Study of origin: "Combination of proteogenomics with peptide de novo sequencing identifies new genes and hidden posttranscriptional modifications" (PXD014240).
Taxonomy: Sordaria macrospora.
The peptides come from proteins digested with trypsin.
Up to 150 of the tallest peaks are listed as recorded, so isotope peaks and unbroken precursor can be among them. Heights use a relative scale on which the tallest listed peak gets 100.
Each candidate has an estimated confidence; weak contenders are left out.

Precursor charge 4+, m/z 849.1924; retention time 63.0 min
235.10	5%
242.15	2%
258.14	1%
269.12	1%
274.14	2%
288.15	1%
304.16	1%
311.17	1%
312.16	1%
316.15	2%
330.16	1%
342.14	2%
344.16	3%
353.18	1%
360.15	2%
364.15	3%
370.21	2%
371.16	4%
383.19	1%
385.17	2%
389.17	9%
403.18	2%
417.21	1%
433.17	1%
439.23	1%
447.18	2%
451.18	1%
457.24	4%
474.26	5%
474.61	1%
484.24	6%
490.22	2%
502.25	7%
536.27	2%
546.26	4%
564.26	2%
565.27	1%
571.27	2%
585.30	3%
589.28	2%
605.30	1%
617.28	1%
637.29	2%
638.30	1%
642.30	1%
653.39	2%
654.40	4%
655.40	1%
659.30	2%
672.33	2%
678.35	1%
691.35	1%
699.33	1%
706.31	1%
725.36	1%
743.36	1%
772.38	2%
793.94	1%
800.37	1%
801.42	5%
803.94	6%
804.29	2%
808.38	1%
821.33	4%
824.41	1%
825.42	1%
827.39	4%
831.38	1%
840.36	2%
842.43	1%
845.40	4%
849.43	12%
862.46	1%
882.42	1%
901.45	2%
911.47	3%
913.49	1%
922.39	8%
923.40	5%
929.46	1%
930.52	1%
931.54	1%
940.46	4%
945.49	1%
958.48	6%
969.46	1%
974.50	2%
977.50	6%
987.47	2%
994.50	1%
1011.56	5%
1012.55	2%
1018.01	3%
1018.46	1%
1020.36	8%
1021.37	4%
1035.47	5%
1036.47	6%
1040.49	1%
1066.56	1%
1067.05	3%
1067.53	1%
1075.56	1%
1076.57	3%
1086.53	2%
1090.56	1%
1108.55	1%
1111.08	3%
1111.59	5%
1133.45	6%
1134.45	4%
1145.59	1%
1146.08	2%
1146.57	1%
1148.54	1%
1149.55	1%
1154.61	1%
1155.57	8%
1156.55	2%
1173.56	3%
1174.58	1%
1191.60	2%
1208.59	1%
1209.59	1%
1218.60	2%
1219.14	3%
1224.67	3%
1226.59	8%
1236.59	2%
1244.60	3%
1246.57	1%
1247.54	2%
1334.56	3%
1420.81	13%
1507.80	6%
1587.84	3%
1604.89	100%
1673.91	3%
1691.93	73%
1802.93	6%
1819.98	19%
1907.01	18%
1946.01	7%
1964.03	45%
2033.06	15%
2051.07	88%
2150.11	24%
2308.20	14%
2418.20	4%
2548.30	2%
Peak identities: 242.15 [int QL], 258.14 [int SAV], 274.14 [b3], 316.15 [int SDI], 344.16 [int SQQ], 360.15 [int SGSQ], 370.21 [int QQL], 371.16 [b4-H2O], 389.17 [b4], 403.18 [int SDIS], 457.24 [int ISQQ], 474.26 [a5], 484.24 [b5-H2O], 502.25 [b5], 571.27 [b6-H2O], 589.28 [b6], 699.33 [b7-H2O], 793.94 [y16-H2O^2], 801.42 [y8], 827.39 [b8-H2O], 845.40 [b8], 940.46 [b9-H2O], 945.49 [y19-NH3^2], 958.48 [b9], 1011.56 [y10], 1066.56 [y22-H2O^2], 1067.05 [y22-NH3^2], 1075.56 [y22^2], 1086.53 [b10], 1111.08 [y23^2], 1145.59 [y24-H2O^2], 1146.08 [y24-NH3^2], 1154.61 [y24^2], 1155.57 [b11-H2O], 1156.55 [b11-NH3], 1173.56 [b11], 1224.67 [y12], 1226.59 [b12-H2O], 1244.60 [b12], 1420.81 [y14], 1507.80 [y15], 1587.84 [y16-NH3], 1604.89 [y16], 1673.91 [y17-H2O], 1691.93 [y17], 1802.93 [y18-NH3], 1819.98 [y18], 1907.01 [y19], 1946.01 [y20-H2O], 1964.03 [y20], 2033.06 [y21-H2O], 2051.07 [y21], 2150.11 [y22], 2308.20 [y24], 2418.20 [y25-H2O]
Possible identities: {"SVSDISQQLQSAVSGSQSPSPVGRPIPSNTGVAR": "99%"}
Modifications: none; Elemental formula: C141H237N45O52; Precursor error: +3.6 ppm; Bond coverage: 20 of 33; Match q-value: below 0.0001; Source protein: WW domain-containing protein (SMACR_12886, A0A8S8ZYV8); Position in protein: 4132-4165; Taxon: Sordaria macrospora; Neutral mass: 3392.740 Da